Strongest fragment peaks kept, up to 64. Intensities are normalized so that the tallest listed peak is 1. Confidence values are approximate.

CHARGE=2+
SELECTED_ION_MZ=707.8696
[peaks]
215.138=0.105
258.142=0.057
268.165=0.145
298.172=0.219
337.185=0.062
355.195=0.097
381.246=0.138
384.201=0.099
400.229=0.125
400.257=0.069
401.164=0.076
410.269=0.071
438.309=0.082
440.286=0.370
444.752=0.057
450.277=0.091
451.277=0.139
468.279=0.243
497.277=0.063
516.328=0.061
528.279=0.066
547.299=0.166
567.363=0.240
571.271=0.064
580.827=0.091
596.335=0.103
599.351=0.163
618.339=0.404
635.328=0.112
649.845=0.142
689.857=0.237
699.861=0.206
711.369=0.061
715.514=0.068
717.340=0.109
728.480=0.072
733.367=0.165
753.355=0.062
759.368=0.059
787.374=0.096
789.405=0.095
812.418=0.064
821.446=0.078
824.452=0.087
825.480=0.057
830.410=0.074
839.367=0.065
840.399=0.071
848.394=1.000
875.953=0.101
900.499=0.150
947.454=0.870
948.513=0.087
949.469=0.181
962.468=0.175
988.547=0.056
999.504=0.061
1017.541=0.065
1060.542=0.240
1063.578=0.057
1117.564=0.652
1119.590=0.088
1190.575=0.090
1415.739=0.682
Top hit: SPLGLVDDAFQPR 99%
Monoisotopic mass: 1413.7252 Da; Error: -0.4 ppm; Intensity explained: 48%; Cleavages seen: 8 of 12; Protein match: Isoform 2 of Synaptopodin-2 (SYNPO2, Q9UMS6-2); Taxon: Homo sapiens; Measured neutral mass: 1413.725 Da; Residues whose order the peaks leave open: S1-L3, Q11-R13
Annotation: 268.165 = internal PLG; 298.172 = b3; 337.185 = b4-H2O; 355.195 = b4; 400.229 = y3; 401.164 = internal VDDA; 440.286 = a5; 450.277 = b5-H2O; 468.279 = b5; 547.299 = y4; 618.339 = y5; 733.367 = y6; 848.394 = y7; 947.454 = y8; 1060.542 = y9; 1117.564 = y10

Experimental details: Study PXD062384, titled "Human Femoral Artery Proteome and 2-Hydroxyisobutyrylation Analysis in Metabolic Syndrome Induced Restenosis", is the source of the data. Derived from Homo sapiens. Protease used: trypsin. The instrument was timsTOF Pro. Charge deconvolution was applied to those fragments whose charge was readable.